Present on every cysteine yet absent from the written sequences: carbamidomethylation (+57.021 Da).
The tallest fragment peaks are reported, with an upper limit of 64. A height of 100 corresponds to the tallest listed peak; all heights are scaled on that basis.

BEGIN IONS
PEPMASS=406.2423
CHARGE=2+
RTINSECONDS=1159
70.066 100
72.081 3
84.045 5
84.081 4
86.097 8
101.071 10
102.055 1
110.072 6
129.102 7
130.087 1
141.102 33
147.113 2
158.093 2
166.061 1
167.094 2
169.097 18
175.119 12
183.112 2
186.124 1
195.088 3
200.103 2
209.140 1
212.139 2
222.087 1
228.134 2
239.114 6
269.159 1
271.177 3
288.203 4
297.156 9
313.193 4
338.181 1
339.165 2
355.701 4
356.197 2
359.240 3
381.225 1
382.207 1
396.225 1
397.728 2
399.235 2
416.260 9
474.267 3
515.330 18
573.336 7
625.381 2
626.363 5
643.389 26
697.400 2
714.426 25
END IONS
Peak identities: 175.119 -> y_1 +R, 288.203 -> y_2 +L, 416.260 -> y_3 +Q, 515.330 -> y_4 +V, 643.389 -> y_5 +Q, 714.426 -> y_6 +A, 169.097 -> b_2 +PA, 297.156 -> b_3 +Q, 396.225 -> b_4 +V, 158.093 -> y_1-NH3, 271.177 -> y_2-NH3, 399.235 -> y_3-NH3, 626.363 -> y_5-NH3, 697.400 -> y_6-NH3, 141.102 -> a_2, 269.159 -> a_3, 397.728 -> prec-NH3^2, 200.103 -> int. AQ, 228.134 -> int. QV, 70.066 -> immonium P, 72.081 -> immonium V, 84.045 -> immonium Q-NH3, 86.097 -> immonium L/I, 101.071 -> immonium Q
Ranking: {"PAQVQLR": 0.99}
Modifications: none; Error: -1.4 ppm; Observed mass: 810.470 Da; Order taken from the database: none

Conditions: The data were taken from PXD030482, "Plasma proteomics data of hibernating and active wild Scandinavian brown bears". The sample is from Ursus arctos arctos. Protein cleavage by trypsin. Setup: Q Exactive HF, HCD.